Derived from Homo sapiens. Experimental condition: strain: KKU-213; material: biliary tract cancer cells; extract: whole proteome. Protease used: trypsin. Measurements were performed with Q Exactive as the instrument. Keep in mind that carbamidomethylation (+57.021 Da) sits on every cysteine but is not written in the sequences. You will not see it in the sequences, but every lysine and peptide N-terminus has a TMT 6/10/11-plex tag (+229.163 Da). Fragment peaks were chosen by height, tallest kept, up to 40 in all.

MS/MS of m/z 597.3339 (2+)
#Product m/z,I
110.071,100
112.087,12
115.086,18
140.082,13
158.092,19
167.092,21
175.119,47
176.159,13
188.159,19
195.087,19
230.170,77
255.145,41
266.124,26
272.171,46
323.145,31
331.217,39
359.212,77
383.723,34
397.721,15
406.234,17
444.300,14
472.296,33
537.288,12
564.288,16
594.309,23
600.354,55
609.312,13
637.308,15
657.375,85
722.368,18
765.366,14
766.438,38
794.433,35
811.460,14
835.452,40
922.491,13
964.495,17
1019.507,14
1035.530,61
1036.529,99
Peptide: EIQGHQPR, probability 99%
Modifications: only the fixed ones
Formula: C48[13C]4H85N16[15N]O15
Theoretical neutral mass: 1192.6516 Da
Intensity explained: 71%
Backbone bonds with an ion: 7 of 7
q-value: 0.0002
Species: Homo sapiens
Measured neutral mass: 1192.653 Da
Order not fixed by the main ion series: none
Fragment matches: H immonium at 110.071, b4 at 657.375, intact tag at 230.170, b1 at 359.212, b3 at 600.354, y1 at 175.119, y2 at 272.171, y2-NH3 at 255.145, y7 at 835.452, a1 at 331.217, a5 at 766.438, b5 at 794.433, b2 at 472.296, internal-QGH at 323.145, internal-HQ at 266.124, y5 at 594.309, internal-GH-CO at 167.092, internal-GH at 195.087, y1-NH3 at 158.092, y6 at 722.368, b5++ at 397.721, a2 at 444.300, b6 at 922.491, y4 at 537.288, R-NH3 immonium at 112.087